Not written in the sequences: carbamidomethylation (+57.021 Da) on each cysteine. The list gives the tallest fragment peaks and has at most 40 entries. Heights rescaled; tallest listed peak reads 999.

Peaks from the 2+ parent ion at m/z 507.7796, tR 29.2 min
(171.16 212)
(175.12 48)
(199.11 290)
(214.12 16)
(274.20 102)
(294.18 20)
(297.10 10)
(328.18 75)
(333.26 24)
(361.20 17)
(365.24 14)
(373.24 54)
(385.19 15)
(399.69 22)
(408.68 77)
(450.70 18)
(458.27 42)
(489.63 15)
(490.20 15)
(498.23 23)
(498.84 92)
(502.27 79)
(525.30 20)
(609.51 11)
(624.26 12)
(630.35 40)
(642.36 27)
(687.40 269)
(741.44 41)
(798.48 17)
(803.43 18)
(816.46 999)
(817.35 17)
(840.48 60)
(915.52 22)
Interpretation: VVEGQEVVR
Reliability: 99%
Elemental formula: C43H75N13O15
Calculated monoisotopic mass: 1013.5506 Da
Matched intensity: 92%
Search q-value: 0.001
Protein's organism: Prymnesium parvum
Neutral mass: 1013.545 Da
Order taken from the database: none
Fragment matches:
(171.16 212) a2
(175.12 48) y1
(199.11 290) b2
(214.12 16) ?
(274.20 102) y2
(294.18 20) ?
(297.10 10) ?
(328.18 75) b3
(333.26 24) ?
(361.20 17) ?
(365.24 14) ?
(373.24 54) y3
(385.19 15) b4
(399.69 22) y7-H2O^2
(408.68 77) y7^2
(450.70 18) ?
(458.27 42) y8^2
(489.63 15) ?
(490.20 15) ?
(498.23 23) ?
(498.84 92) prec-H2O^2
(502.27 79) y4
(525.30 20) ?
(609.51 11) ?
(624.26 12) b6-H2O
(630.35 40) y5
(642.36 27) b6
(687.40 269) y6
(741.44 41) b7
(798.48 17) ?
(803.43 18) ?
(816.46 999) y7
(817.35 17) y7 isotope
(840.48 60) b8
(915.52 22) y8

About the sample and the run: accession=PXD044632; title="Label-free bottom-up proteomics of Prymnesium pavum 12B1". This one is from Prymnesium parvum. Experimental condition: strain: 12B1; material: lyophilized cell pellet; extract: tryptic peptides (urea/SDS lysate). Enzyme used for proteolysis: trypsin. Run on Orbitrap Fusion, fragmented with CID. The fragment scans are low resolution (about ±0.5 m/z).